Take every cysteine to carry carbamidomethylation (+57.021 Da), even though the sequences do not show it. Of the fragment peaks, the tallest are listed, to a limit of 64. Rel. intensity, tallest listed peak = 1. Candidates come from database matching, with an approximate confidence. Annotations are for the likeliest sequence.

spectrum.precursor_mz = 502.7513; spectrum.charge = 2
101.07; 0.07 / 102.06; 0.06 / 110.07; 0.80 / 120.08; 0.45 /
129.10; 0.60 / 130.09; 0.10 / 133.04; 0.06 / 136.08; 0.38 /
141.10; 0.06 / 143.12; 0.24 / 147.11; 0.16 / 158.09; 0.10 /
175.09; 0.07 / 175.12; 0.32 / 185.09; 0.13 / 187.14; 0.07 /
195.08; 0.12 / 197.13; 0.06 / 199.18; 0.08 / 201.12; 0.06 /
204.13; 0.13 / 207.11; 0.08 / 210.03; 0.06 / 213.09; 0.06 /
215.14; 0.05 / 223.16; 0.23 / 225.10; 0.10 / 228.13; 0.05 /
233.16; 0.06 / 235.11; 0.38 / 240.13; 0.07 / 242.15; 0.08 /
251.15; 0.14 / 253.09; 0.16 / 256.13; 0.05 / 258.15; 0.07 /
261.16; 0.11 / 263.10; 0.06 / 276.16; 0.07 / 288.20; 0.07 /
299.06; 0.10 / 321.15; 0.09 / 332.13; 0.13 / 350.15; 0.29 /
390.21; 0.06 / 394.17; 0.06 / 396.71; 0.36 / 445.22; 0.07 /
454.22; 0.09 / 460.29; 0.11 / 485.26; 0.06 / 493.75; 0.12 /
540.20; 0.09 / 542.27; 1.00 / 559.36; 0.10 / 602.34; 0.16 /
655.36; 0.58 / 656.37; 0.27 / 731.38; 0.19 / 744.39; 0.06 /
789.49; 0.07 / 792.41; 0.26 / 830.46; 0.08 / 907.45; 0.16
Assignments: 175.12 = y1 +R, 542.27 = y4 +GFY, 655.36 = y5 +I, 792.41 = y6 +H, 396.71 = y6++, 907.45 = y7 +D, 213.09 = b2 +PD, 350.15 = b3 +H, 158.09 = y1-NH3, 321.15 = y2-NH3, 195.08 = b2-H2O, 332.13 = b3-H2O, 445.22 = b4-H2O, 185.09 = a2, 493.75 = precursor-H2O++, 223.16 = internal HI-CO, 225.10 = internal DH-CO, 251.15 = internal HI, 253.09 = internal DH, 110.07 = imm(H), 120.08 = imm(F), 136.08 = imm(Y)
Proposed sequence: PDHIGFYR
ID confidence: 99%
Mods: none
Chemical formula: C47H65N13O12
Precursor mass error: +0.5 ppm
Intensity explained: 57%
Backbone bonds with an ion: 5 of 7
From protein: Glutamyl aminopeptidase (Enpep, P16406)
Taxon: Mus musculus
Termini: one end was not made by the enzyme

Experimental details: Sample source (organism): Mus musculus. Proteins were cut into peptides with trypsin.